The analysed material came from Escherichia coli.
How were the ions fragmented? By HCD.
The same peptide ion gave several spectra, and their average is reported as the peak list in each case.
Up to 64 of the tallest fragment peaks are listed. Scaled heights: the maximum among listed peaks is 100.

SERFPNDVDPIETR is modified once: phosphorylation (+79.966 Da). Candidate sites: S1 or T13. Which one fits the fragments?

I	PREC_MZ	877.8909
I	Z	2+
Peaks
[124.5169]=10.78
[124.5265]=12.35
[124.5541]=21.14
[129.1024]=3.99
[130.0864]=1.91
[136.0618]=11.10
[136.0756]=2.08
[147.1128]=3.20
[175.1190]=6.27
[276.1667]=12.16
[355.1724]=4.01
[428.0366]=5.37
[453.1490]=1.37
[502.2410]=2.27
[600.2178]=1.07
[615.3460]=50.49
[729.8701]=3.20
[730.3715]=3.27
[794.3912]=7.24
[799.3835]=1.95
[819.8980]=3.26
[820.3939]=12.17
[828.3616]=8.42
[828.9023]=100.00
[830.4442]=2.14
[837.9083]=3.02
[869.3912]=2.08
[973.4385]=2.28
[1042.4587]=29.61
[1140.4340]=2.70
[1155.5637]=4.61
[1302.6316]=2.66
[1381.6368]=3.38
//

Take y2 at 276.1667, y5 at 615.3460 and y13²⁺ at 794.3912: this evidence fits S1 and not T13. Modified at S1: S(+79.97)ERFPNDVDPIETR.

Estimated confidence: 0.99
Ion assignments: y1 (175.1190), y2 (276.1667), b3-H3PO4 (355.1724), b3 (453.1490), b4-H3PO4 (502.2410), b4 (600.2178), y5 (615.3460), y12²⁺ (729.8701), y6 (730.3715), y13²⁺ (794.3912), b7-H3PO4 (828.3616), p-H3PO4²⁺ (828.9023), b9-H3PO4 (1042.4587), b9 (1140.4340), y10 (1155.5637), y11 (1302.6316), b12-H3PO4 (1381.6368)